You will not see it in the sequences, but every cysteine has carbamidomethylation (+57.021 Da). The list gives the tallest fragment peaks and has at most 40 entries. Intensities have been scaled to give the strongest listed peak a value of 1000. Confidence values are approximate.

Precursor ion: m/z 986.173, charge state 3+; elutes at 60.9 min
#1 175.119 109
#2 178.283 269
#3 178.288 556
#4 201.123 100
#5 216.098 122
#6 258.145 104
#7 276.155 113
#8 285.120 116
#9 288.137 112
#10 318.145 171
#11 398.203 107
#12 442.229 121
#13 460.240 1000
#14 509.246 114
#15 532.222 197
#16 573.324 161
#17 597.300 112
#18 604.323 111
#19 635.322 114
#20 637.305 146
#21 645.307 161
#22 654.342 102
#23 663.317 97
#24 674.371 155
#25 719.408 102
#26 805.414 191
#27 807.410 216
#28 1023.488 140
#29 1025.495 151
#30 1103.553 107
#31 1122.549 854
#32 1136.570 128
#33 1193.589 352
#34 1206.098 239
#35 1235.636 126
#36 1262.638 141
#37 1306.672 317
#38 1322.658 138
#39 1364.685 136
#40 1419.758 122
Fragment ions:
* 276.155 = y2
* 460.240 = y4
* 573.324 = y5
* 674.371 = y6
* 805.414 = y7
* 1025.495 = y9
* 1122.549 = y10
* 1235.636 = y11
* 1322.658 = y12
* 509.246 = b5
* 637.305 = b6
* 807.410 = b8
* 1023.488 = b10
* 1136.570 = b11
* 1193.589 = b12
* 597.300 = b12^2+
* 1306.672 = b13
* 1419.758 = b14
* 258.145 = y2-H2O
* 442.229 = y4-H2O
* 201.123 = int LS
* 216.098 = int SQ
* 318.145 = int PGY
* 663.317 = int PGYMTL
Suggested sequence: GHSNIQGLTDLGLLSQSLPGYMTLPSEK 0.99
Mods: none; Elemental formula: C129H210N34O43S; Theoretical neutral mass: 2955.5012 Da; Intensity explained: 66%; Bonds covered: 17 of 27; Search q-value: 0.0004; Source protein: Formate dehydrogenase-O major subunit (fdoG, P32176); Residues: 447-474; Observed mass: 2955.497 Da

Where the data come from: Material from Escherichia coli was analysed. Recorded for this sample: run type: fraction series; strain: K12; material: affinity pull-down eluate from cell lysate; genotype: SPA-tagged nusG; treatment: anti-FLAG pull-down, bait NusG; extract: sulfo-SDA crosslinked tryptic peptides, peptide size exclusion fraction; fraction: SEC fraction 06. Enzymatic digestion was performed using trypsin. Data were collected on Orbitrap Fusion Lumos.